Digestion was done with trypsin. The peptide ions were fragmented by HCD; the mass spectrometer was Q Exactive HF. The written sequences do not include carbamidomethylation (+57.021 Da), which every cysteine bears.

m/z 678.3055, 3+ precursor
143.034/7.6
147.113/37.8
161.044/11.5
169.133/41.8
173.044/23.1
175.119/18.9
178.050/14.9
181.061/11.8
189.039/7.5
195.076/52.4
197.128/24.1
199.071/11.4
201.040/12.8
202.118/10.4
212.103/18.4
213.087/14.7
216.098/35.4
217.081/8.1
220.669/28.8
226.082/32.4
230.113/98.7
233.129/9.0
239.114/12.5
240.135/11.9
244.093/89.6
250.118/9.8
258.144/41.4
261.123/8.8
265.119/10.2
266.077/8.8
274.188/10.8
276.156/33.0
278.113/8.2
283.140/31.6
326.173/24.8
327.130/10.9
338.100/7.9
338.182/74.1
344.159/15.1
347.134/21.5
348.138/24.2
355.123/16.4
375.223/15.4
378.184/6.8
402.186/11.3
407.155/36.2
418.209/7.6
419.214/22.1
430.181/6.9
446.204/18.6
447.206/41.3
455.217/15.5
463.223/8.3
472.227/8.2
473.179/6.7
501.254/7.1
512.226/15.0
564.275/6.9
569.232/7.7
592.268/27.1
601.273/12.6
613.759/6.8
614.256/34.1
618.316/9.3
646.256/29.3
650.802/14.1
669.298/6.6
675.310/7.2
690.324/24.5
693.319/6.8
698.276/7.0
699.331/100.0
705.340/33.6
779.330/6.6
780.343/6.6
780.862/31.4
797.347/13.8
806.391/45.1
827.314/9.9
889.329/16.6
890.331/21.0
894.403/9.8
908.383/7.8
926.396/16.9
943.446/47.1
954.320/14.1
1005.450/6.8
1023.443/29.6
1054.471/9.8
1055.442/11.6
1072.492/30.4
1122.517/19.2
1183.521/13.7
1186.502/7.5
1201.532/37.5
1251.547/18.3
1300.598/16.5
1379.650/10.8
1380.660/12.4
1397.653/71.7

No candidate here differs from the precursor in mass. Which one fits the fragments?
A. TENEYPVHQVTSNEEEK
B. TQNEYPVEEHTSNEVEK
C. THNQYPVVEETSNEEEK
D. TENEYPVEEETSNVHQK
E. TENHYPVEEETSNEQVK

Answer: B, TQNEYPVEEHTSNEVEK.

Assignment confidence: 99%
Fragment ions: y12^2 at 699.331; b2 at 230.113; NE internal at 244.093; y12 at 1397.653; y8 at 943.446; y7 at 806.391; PV-CO internal at 169.133; y2-H2O at 258.144; y1 at 147.113; y10 at 1201.532; NEY internal at 407.155; NE-CO internal at 216.098; y6 at 705.340; y2 at 276.156; NE-H2O internal at 226.082; y13^2 at 780.862; y9 at 1072.492; y10-H2O^2 at 592.268; PVE internal at 326.173; y12-H2O^2 at 690.324; PV internal at 197.128; b2-H2O at 212.103; y11 at 1300.598; y3 at 375.223; b3 at 344.159; b2-NH3 at 213.087; y11^2 at 650.802; y10-H2O at 1183.521; y10^2 at 601.273; HT internal at 239.114; y12-H2O M+1 at 1380.660; b3-NH3 at 327.130; y12-H2O at 1379.650; a2 at 202.118; y9-H2O at 1054.471; y5 at 618.316; YP-CO internal at 233.129; YP internal at 261.123; y8-H2O^2 at 463.223; y8^2 at 472.227; PVEEHT internal at 693.319